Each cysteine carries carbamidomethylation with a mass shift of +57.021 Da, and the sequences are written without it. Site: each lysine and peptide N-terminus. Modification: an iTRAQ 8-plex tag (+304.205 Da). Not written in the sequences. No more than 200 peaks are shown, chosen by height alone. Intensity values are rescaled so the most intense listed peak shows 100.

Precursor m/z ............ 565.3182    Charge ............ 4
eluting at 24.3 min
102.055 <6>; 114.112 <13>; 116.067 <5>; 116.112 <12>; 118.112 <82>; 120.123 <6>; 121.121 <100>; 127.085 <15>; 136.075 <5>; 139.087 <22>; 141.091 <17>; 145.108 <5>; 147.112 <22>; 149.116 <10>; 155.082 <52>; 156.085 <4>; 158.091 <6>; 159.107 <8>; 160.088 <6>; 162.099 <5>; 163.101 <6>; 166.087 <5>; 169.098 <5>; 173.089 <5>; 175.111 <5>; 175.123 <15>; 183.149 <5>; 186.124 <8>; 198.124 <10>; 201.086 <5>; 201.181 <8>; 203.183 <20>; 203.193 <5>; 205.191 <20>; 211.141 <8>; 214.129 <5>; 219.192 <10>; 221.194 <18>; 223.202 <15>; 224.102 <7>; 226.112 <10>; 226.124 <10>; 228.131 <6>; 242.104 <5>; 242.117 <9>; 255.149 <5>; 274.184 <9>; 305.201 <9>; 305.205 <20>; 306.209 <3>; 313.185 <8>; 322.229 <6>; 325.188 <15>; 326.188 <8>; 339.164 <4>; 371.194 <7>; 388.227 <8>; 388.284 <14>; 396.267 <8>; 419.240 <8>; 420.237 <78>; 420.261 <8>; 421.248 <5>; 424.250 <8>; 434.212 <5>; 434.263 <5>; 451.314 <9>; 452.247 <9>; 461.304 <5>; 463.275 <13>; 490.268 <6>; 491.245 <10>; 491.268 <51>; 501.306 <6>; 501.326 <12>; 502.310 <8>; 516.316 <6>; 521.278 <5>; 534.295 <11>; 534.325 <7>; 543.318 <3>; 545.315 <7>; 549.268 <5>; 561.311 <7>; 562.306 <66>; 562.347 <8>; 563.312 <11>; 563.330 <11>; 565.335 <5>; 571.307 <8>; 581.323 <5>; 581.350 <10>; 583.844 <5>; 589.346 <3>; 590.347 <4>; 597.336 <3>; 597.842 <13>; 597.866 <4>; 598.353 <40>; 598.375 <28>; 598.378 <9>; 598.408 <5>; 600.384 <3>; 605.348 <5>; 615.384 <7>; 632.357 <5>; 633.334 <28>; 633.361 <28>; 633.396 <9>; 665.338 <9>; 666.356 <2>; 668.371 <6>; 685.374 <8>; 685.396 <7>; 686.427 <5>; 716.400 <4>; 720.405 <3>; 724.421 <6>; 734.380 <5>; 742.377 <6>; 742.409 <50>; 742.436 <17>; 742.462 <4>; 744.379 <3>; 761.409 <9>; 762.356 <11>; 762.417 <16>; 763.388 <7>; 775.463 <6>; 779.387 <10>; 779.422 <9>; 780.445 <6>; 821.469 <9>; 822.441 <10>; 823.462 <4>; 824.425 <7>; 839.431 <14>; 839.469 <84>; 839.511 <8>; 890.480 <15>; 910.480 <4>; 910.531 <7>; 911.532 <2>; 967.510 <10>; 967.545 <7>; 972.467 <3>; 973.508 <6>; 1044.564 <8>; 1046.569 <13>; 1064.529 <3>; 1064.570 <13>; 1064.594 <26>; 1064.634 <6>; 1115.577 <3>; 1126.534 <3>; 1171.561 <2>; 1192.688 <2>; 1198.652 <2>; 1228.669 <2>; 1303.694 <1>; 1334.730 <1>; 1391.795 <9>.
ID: DAAAEKPGAPGSPLNVR (confident)
Chemical formula: C84[13C]14H164N28[15N]2O30
Calculated monoisotopic mass: 2257.2640 Da
Matched intensity: 43%
Source protein: Myomesin 3 (MYOM3, A0ABI7YN94)
Organism: Felis catus
Residues the ladder does not order: E5-K6, G8-A9, V16-R17
Peak assignments: 121.121: tag reporter | 839.469: y8 | 118.112: tag reporter | 420.237: b1 | 562.306: b3 | 491.268: b2 | 742.409: y7 | 598.375: y5 | 633.361: b4 | 1064.594: y11 | 1046.569: y11-H2O | 114.112: tag reporter | 597.842: b6^2 | 463.275: a2 | 116.112: tag reporter | 563.312: b3+i | 581.350: y5-NH3 | 822.441: y8-NH3 | 274.184: y2 | 452.247: internal PGSPL | 821.469: y8-H2O | 424.250: internal PLNV | 388.227: y3 | 534.325: a3 | 371.194: y3-NH3 | 685.396: y6 | 967.545: y10 | 501.306: y4 | 668.371: y6-NH3 | 724.421: y7-H2O | 102.055: imm(E) | 158.091: y1-NH3 | 605.348: a4 | 339.164: internal PGSP | 744.379: b5-H2O | 666.356: b8-NH3^2

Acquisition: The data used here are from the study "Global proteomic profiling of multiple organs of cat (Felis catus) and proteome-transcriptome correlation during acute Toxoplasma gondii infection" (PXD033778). This one is from Felis catus. The sample: time: 7 days post-infection. Cleavage enzyme: trypsin. What were the spectra measured on? TripleTOF 5600.